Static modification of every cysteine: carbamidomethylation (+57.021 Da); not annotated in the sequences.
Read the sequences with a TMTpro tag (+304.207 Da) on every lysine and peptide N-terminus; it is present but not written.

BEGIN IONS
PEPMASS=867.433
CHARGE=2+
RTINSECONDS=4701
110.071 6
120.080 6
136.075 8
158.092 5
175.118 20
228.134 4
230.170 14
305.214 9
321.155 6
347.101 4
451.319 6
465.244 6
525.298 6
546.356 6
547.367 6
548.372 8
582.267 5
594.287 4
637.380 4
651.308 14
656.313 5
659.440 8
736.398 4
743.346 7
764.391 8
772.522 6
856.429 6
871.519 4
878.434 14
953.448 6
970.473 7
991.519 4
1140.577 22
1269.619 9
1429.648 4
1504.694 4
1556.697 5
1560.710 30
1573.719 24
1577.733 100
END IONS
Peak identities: 120.080 immonium F, 136.075 immonium Y, 158.092 y1-17, 175.118 y1, 305.214 intact tag, 321.155 y2-17, 465.244 b1, 582.267 y4-17, 594.287 b2, 651.308 b3, 656.313 y5, 736.398 a4, 743.346 y6, 764.391 b4, 856.429 y7, 878.434 b5, 953.448 y8-17, 970.473 y8, 991.519 b6, 1140.577 y10, 1269.619 y11
Possible identities:
  CEGINISGNFYR 99%
PTMs: only the fixed ones
Formula: C69[13C]7H117N19[15N]2O23S
Calculated monoisotopic mass: 1732.8527 Da
Intensity explained: 41%
Residues the ladder does not order: G8-Y11

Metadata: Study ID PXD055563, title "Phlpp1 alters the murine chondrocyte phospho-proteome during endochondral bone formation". The biological source of the sample is Mus musculus. Digestion of the proteins employed trypsin. Mass spectrometer: Orbitrap Fusion Lumos.